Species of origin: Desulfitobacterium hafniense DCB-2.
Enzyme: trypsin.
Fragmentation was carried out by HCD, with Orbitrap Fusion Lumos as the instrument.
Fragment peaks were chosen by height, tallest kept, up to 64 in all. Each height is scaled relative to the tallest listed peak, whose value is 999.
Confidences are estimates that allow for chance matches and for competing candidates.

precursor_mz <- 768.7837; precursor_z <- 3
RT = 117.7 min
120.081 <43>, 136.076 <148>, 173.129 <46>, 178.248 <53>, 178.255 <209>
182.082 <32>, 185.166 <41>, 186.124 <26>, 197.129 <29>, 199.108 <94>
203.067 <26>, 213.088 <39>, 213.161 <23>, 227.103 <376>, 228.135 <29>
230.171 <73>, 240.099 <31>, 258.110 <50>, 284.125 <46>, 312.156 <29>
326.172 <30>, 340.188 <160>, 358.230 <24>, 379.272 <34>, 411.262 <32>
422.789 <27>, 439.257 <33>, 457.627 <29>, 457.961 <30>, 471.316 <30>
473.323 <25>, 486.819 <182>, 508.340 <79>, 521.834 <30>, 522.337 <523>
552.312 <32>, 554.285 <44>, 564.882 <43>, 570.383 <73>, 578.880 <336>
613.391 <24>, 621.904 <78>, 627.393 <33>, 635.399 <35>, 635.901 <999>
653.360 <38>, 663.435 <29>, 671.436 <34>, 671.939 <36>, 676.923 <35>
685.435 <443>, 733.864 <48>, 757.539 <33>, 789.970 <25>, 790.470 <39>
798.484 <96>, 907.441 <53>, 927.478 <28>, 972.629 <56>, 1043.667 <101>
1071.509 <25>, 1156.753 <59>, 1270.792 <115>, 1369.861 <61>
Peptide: [TMT6plex]-K[TMT6plex]AVSQAINVPELVDSLY
Conf.: high, 99%
Calculated mass: 2303.3142 Da | Error: +6.5 ppm | Matched intensity: 75% | Cleavages seen: 9 of 16 | Protein: 4-phytase (Dhaf_0453, B8G1Z7) | Taxon: Desulfitobacterium hafniense
Labelled peaks: 182.082: y1 | 757.539: b3 | 379.272: b3(2+) | 422.789: b4(2+) | 972.629: b5 | 486.819: b5(2+) | 1043.667: b6 | 522.337: b6(2+) | 1156.753: b7 | 578.880: b7(2+) | 1270.792: b8 | 635.901: b8(2+) | 1369.861: b9 | 685.435: b9(2+) | 798.484: b11(2+) | 627.393: b8-17(2+) | 676.923: b9-17(2+) | 789.970: b11-17(2+) | 185.166: internal-LV-28 | 197.129: internal-VP | 199.108: internal-PE-28 | 203.067: internal-DS | 213.161: internal-LV | 227.103: internal-PE | 228.135: internal-IN | 326.172: internal-VPE | 340.188: internal-PEL | 439.257: internal-VPEL | 554.285: internal-PELVD | 136.076: imm Y | 230.171: intact tag | 790.470: b11-17(2+) iso1